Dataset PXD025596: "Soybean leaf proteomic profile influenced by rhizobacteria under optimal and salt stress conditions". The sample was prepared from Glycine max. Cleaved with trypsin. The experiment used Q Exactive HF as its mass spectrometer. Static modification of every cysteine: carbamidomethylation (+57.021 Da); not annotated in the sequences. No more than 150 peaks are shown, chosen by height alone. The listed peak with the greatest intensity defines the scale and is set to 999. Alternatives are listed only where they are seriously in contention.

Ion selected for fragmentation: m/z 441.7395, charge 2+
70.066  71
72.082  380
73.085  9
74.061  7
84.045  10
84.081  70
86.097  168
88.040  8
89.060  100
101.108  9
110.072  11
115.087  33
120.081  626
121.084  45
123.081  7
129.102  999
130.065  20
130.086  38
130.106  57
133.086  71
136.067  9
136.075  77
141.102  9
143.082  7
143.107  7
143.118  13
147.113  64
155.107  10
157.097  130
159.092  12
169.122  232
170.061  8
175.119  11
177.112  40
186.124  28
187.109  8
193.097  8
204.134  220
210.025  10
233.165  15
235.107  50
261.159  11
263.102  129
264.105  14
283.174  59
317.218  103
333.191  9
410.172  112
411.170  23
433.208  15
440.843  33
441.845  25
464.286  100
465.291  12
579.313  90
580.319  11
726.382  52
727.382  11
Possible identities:
1. GVFDFLGK, probability 99%
Mass error: -0.3 ppm
Bond coverage: 6 of 7
From protein: Dehydrin (LOC100816984, C6TAX7)
Position in protein: 20-27
Neutral mass: 881.464 Da
Fragment annotation: [(72.082, "Imm-V"), (73.085, "Imm-V iso1"), (84.081, "Imm-K-17"), (86.097, "Imm-L/I"), (88.040, "Imm-D"), (101.108, "Imm-K"), (120.081, "Imm-F"), (121.084, "Imm-F iso1"), (129.102, "a2"), (130.086, "y1-17"), (130.106, "a2 iso1"), (147.113, "y1"), (157.097, "b2"), (186.124, "y2-18"), (187.109, "y2-17"), (204.134, "y2"), (233.165, "int FL-28"), (235.107, "int FD-28"), (261.159, "int FL"), (263.102, "int FD"), (264.105, "int FD iso1"), (317.218, "y3"), (410.172, "int FDF"), (433.208, "int DFLG"), (464.286, "y4"), (465.291, "y4 iso1"), (579.313, "y5"), (580.319, "y5 iso1"), (726.382, "y6"), (727.382, "y6 iso1")]